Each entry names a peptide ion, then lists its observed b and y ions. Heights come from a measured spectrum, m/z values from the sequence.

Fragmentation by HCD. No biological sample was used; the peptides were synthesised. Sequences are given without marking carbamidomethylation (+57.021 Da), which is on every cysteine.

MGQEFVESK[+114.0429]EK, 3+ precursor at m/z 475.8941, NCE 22
147.113	4	y1
189.069	5	b2
276.155	8	y2
303.166	11	y4²⁺
317.128	6	b3
367.688	11	y5²⁺
417.222	9	y6²⁺
446.170	23	b4
490.756	4	y7²⁺
518.293	16	y3
555.277	3	y8²⁺
593.239	77	b5
605.325	74	y4
619.307	10	y9²⁺
647.817	42	y10²⁺
692.307	25	b6
734.368	100	y5
821.350	6	b7
833.436	14	y6
980.505	5	y7
1109.547	4	y8

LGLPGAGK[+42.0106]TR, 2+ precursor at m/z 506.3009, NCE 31
171.113	4	b2
175.119	1	y1
284.197	3	b3
364.706	100	y7²⁺
421.248	4	y8²⁺
503.294	6	y4
574.331	7	y5
631.352	21	y6
728.405	46	y7
898.510	3	y9

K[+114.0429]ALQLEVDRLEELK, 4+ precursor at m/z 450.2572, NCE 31
147.113	46	y1
260.197	45	y2
314.182	61	b2
389.239	7	y3
394.237	9	y6²⁺
415.235	5	y10³⁺
427.266	52	b3
451.751	13	y7²⁺
501.285	58	y8²⁺
518.282	5	y4
555.325	34	b4
565.806	81	y9²⁺
622.348	100	y10²⁺
631.366	5	y5
668.409	10	b5
686.378	30	y11²⁺
742.920	6	y12²⁺
902.494	5	y7
1001.563	9	y8
1130.605	3	y9